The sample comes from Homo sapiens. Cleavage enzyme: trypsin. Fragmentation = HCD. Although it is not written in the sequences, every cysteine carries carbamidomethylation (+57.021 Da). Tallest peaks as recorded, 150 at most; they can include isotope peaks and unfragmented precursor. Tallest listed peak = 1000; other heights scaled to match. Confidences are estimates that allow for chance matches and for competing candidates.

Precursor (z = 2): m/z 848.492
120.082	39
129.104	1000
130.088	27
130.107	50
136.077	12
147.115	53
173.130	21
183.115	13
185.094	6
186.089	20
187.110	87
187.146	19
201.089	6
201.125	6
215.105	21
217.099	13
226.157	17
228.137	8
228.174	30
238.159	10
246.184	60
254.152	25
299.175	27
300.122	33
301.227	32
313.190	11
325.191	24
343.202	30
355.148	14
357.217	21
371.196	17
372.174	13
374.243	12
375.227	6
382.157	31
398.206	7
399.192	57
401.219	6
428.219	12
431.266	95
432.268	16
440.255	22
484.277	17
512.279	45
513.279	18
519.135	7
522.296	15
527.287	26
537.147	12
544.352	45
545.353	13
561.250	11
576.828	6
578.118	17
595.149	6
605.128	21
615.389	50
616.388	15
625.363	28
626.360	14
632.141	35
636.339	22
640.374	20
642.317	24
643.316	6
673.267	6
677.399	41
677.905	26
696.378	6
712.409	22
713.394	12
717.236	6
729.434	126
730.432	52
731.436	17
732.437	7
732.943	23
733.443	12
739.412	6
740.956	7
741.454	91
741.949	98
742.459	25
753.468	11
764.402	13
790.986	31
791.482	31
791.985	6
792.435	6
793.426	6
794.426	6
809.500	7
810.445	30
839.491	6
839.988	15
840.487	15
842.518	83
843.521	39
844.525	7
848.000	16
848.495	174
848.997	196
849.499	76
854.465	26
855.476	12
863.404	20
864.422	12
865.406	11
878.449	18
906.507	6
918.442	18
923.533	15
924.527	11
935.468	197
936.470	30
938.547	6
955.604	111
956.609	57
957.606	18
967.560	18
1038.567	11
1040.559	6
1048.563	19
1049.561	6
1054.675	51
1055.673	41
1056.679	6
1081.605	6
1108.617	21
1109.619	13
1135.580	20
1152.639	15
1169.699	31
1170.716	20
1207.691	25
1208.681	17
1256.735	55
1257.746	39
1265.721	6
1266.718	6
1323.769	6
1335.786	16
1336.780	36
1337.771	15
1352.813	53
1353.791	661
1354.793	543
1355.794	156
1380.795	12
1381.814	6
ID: DVKPSN[Deamidated]VLINALGQVK [0.99]
Mods: deamidation on N6
Chemical formula: C75H130N20O24
Theoretical neutral mass: 1694.9567 Da
Share of listed intensity explained: 80%
Bond coverage: 15 of 15
Protein match: Dual specificity mitogen-activated protein kinase kinase 6 (MAP2K6, P52564)
Protein's organism: Homo sapiens
Neutral mass: 1694.969 Da
Residues the ladder does not order: none
Fragment annotation:
ion	m/z
y(1)-H2O+	129.104
y(1)-NH3+	130.088
y(1)-H2O+ iso1	130.107
y(1)+	147.115
int. PS	185.094
int. NA	186.089
a(2)+	187.110
b(2)+	215.105
int. KP	226.157
int. IN	228.137
y(2)-H2O+	228.174
y(2)+	246.184
int. INA	299.175
int. PSN[Deamidated]	300.122
int. KPS	313.190
b(3)-H2O+	325.191
b(3)+	343.202
y(3)-NH3+	357.217
y(3)+	374.243
int. PSN[Deamidated]V	399.192
int. KPSN[Deamidated]	428.219
y(4)+	431.266
y(4)+ iso1	432.268
b(4)+	440.255
b(9)++	484.277
int. PSN[Deamidated]VL	512.279
int. PSN[Deamidated]VL iso1	513.279
b(5)+	527.287
y(5)+	544.352
y(5)+ iso1	545.353
b(11)++	576.828
y(6)+	615.389
y(6)+ iso1	616.388
int. PSN[Deamidated]VLI	625.363
b(6)+	642.317
b(6)+ iso1	643.316
y(13)++	677.399
y(13)++ iso1	677.905
y(7)-NH3+	712.409
y(7)+	729.434
y(7)+ iso1	730.432
y(7)+ iso2	731.436
y(7)+ iso3	732.437
y(14)++	741.454
y(14)++ iso1	741.949
y(15)++	790.986
y(15)++ iso1	791.482
y(15)++ iso2	791.985
parent-H2O++	839.491
parent-NH3++	839.988
parent-NH3++ iso1	840.487
y(8)+	842.518
y(8)+ iso1	843.521
y(8)+ iso2	844.525
parent++	848.495
parent++ iso1	848.997
parent++ iso2	849.499
b(8)+	854.465
b(8)+ iso1	855.476
y(9)+	955.604
y(9)+ iso1	956.609
y(9)+ iso2	957.606
b(9)+	967.560
y(10)+	1054.675
y(10)+ iso1	1055.673
y(10)+ iso2	1056.679
b(10)+	1081.605
b(11)+	1152.639
y(11)+	1169.699
y(12)+	1256.735
y(12)+ iso1	1257.746
b(12)+	1265.721
b(12)+ iso1	1266.718
y(13)-H2O+	1335.786
y(13)+	1353.791
y(13)+ iso1	1354.793
y(13)+ iso2	1355.794